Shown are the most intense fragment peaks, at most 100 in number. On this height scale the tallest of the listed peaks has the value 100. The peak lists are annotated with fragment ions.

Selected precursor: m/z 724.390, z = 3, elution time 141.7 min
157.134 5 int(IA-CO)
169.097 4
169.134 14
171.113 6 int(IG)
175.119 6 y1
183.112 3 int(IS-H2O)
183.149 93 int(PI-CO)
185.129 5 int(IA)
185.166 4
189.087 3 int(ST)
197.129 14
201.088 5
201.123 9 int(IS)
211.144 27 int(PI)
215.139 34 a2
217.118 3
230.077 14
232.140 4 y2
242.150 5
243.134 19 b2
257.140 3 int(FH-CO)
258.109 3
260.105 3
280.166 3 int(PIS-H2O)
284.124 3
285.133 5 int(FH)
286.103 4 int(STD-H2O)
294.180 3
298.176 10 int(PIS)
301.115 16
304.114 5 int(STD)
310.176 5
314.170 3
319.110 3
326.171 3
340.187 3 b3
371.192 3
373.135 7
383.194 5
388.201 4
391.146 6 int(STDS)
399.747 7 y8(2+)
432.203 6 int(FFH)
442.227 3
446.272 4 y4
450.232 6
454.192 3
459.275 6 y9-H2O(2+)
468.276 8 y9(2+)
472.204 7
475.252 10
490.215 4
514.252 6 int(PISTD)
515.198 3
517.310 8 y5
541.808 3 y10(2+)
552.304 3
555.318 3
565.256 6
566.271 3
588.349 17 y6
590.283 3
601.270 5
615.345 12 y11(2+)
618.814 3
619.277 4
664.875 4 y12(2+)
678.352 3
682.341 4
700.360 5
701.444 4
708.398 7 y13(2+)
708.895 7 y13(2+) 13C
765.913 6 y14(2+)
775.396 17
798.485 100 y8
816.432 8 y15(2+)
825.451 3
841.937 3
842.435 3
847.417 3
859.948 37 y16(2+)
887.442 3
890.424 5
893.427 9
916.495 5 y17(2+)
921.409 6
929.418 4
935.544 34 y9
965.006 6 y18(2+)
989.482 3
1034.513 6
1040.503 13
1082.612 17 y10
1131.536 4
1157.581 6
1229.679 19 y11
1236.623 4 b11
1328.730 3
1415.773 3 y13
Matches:
1. LEPISTDSVFFHPIAATIGR, 99%
Chemical formula: C100H155N25O29
Matched intensity: 67%
Bonds covered: 16 of 19
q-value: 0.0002
Protein: DOMON domain-containing protein (CELE_R09F10.8, Q23031)
Neutral mass: 2170.148 Da

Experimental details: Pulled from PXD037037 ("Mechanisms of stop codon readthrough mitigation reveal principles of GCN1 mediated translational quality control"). Species listed for the study: Caenorhabditis elegans and Homo sapiens. Peptides were produced with trypsin as the protease. Instrument and fragmentation method: Q Exactive HF, HCD.